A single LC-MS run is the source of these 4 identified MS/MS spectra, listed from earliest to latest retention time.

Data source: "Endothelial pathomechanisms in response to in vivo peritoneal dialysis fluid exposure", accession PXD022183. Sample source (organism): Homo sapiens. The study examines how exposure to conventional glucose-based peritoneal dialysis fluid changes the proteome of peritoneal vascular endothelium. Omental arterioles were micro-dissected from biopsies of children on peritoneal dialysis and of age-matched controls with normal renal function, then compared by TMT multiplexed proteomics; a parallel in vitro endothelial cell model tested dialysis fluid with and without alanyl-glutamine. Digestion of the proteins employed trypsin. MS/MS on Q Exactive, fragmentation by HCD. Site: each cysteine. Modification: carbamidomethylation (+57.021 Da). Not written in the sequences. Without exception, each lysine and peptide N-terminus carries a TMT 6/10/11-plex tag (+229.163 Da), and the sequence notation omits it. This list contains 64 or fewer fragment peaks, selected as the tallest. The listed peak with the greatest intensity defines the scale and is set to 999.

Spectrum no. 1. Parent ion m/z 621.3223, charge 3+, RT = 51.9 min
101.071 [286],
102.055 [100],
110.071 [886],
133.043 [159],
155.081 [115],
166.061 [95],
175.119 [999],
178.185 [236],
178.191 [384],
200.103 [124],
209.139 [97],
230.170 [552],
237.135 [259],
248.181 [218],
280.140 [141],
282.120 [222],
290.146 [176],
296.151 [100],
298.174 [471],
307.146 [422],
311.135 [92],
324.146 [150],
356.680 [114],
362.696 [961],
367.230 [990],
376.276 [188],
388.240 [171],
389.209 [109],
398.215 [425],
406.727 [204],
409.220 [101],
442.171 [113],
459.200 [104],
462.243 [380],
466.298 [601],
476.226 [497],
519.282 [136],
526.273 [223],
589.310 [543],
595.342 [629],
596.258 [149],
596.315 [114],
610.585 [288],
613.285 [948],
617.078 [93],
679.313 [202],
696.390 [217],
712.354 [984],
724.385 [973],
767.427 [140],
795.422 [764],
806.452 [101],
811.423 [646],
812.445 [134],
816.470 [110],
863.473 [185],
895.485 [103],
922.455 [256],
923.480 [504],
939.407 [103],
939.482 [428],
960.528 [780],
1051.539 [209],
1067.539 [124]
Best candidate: HVEEAQQVVHWDR
How sure: confident
Ion assignments:
101.071,imm. Q
102.055,imm. E
110.071,imm. H
175.119,y1+
200.103,int(AQ)
209.139,int(VH-CO)
230.170,tag ion
237.135,int(VH)
290.146,y2+
296.151,int(HW-CO)
298.174,b3++
307.146,y4++
324.146,int(HW)
356.680,y5++
362.696,b4++
367.230,b1+
389.209,b5-H2O++
398.215,b5++
459.200,y3-NH3+
462.243,b6++
466.298,b2+
476.226,y3+
526.273,b7++
595.342,b3+
596.258,y4-NH3+
613.285,y4+
696.390,a4+
712.354,y5+
724.385,b4+
767.427,a5+
795.422,b5+
811.423,y6+
895.485,a6+
922.455,y7-NH3+
923.480,b6+
939.482,y7+
1051.539,b7+
1067.539,y8+

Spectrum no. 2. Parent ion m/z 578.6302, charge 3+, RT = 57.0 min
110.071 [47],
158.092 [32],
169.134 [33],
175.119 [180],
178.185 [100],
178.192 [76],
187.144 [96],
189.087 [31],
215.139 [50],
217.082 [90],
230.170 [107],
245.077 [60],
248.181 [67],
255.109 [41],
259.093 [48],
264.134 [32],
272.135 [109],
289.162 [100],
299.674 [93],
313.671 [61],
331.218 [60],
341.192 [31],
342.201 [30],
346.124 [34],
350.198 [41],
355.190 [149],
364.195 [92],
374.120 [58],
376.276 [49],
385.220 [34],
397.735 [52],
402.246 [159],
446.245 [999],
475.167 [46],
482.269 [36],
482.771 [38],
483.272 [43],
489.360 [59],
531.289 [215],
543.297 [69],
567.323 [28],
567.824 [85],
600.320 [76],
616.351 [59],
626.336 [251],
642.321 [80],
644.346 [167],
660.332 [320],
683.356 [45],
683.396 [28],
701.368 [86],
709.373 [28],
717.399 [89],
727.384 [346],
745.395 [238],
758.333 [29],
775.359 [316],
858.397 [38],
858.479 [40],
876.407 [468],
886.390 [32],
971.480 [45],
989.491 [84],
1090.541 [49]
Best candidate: TDPTTLTDEEINR
How sure: confident
Ion assignments:
158.092,y1-NH3+
175.119,y1+
187.144,int(TL-CO)
189.087,int(TD-CO)
215.139,int(TL)
217.082,int(TD)
230.170,tag ion
245.077,int(DE)
259.093,int(EE)
272.135,y2-NH3+
289.162,y2+
331.218,b1+
346.124,int(TDE)
374.120,int(DEE)
385.220,y3-NH3+
402.246,y3+
446.245,b2+
475.167,int(TDEE)
531.289,y4+
543.297,b3+
616.351,a4+
626.336,b4-H2O+
642.321,y5-H2O+
644.346,b4+
660.332,y5+
717.399,a5+
727.384,b5-H2O+
745.395,b5+
758.333,y6-NH3+
775.359,y6+
858.397,y7-H2O+
858.479,b6+
876.407,y7+
971.480,y8-H2O+
989.491,y8+
1090.541,y9+

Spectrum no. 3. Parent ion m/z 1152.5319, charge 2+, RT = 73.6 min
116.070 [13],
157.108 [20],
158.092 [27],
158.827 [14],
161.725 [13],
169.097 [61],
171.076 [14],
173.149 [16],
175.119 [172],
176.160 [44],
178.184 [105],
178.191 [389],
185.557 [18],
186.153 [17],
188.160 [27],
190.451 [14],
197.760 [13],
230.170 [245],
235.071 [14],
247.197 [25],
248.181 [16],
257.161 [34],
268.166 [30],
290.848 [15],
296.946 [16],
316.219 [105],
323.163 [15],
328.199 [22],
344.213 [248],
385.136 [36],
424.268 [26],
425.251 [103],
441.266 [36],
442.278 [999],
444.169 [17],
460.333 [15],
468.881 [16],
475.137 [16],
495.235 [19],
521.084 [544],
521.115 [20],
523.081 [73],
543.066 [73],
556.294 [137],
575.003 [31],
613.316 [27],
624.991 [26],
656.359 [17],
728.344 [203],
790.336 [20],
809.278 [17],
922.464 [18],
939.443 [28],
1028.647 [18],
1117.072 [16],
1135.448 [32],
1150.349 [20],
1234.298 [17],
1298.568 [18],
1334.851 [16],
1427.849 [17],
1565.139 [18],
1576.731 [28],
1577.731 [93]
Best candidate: NPDGDPGGPWCYTTDPAVR
How sure: confident
Ion assignments:
157.108,y1-H2O+
158.092,y1-NH3+
169.097,int(PA)
175.119,y1+
230.170,tag ion
257.161,y2-NH3+
268.166,int(PAV)
316.219,a1+
328.199,y3-NH3+
344.213,b1+
385.136,int(PDGD)
424.268,y4-H2O+
425.251,y4-NH3+
441.266,b2+
442.278,y4+
444.169,int(PWC)
495.235,int(PGGPW)
556.294,b3+
613.316,b4+
728.344,b5+
922.464,y8+
939.443,b8+
1576.731,y14+

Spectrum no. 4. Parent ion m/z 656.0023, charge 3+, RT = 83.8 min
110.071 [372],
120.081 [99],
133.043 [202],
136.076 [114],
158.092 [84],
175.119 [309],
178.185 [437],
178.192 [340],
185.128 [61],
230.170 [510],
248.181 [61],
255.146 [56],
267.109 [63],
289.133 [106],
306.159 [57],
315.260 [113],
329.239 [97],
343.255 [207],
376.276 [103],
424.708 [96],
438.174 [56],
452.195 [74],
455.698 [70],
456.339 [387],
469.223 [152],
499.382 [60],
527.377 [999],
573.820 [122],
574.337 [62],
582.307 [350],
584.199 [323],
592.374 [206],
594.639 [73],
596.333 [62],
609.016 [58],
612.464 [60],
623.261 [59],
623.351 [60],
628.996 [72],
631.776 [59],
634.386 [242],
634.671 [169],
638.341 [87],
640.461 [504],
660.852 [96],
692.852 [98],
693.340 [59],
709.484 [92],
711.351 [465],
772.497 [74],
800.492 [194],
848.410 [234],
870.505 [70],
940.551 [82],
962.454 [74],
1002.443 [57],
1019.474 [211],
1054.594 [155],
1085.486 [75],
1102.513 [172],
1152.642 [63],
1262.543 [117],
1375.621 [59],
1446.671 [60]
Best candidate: ILALCM[Oxidation]GNHELYMR
How sure: confident
Ion assignments:
110.071,imm. H
133.043,imm. C(cam)
136.076,imm. Y
158.092,y1-NH3+
175.119,y1+
185.128,int(LA)
230.170,tag ion
267.109,int(HE)
289.133,y2-NH3+
306.159,y2+
315.260,a1+
343.255,b1+
424.708,y6++
438.174,int(GNHE)
452.195,y3-NH3+
456.339,b2+
469.223,y3+
499.382,a3+
527.377,b3+
582.307,y4+
612.464,a4+
634.671,prec-CH4SO+++
640.461,b4+
692.852,b10++
693.340,y5-H2O+
711.351,y5+
772.497,a5+
800.492,b5+
848.410,y6+
940.551,b7-CH4SO+
962.454,y7+
1002.443,y8-NH3+
1019.474,y8+
1054.594,b8-CH4SO+
1102.513,y9-CH4SO+
1262.543,y10-CH4SO+
1375.621,y11-CH4SO+
1446.671,y12-CH4SO+